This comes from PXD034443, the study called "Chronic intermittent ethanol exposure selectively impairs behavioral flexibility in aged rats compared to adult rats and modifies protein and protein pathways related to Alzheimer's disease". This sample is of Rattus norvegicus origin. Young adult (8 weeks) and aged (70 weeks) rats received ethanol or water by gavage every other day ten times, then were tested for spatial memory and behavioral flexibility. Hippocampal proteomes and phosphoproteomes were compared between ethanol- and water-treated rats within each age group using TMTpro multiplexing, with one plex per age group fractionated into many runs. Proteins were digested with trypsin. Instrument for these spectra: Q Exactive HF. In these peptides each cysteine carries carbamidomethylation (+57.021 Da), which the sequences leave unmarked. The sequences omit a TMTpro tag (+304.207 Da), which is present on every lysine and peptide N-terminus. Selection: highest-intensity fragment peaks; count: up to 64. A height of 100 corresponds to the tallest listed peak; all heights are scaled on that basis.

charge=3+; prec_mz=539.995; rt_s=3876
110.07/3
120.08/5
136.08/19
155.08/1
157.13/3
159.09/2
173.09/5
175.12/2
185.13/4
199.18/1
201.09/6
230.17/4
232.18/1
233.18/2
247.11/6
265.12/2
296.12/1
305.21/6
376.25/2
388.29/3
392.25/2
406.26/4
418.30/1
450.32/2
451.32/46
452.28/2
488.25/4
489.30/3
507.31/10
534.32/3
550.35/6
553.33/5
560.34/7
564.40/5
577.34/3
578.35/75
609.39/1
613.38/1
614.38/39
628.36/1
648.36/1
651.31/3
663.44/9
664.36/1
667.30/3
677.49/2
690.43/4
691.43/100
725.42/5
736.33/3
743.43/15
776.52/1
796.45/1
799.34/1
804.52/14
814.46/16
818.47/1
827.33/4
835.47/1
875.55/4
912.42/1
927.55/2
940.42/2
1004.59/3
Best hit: TTAIIAEYK
Certainty: near certain, 99%
Elemental formula: C62[13C]14H126N12[15N]4O21
Share of listed intensity explained: 82%
Backbone bonds with an ion: 8 of 8
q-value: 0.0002
From protein: RAB GTPase activating protein 1-like (Rabgap1l, A0A8I6AXS5)
Taxon: Rattus norvegicus
Precursor neutral mass: 1616.963 Da
Fragment annotation:
- imm Y, 136.08
- int. TA-H2O, 155.08
- int. AI-CO, 157.13
- int. TA, 173.09
- int. AI, 185.13
- int. AE, 201.09
- tag ion, 305.21
- b1, 406.26
- y1, 451.32
- b2-H2O, 489.30
- b2, 507.31
- prec-NH3^3+, 534.32
- a3, 550.35
- b3-H2O, 560.34
- b3, 578.35
- y2, 614.38
- a4, 663.44
- b4, 691.43
- y3-H2O, 725.42
- y3, 743.43
- a5, 776.52
- y4-H2O, 796.45
- b5, 804.52
- y4, 814.46
- b6, 875.55
- y5, 927.55
- b7, 1004.59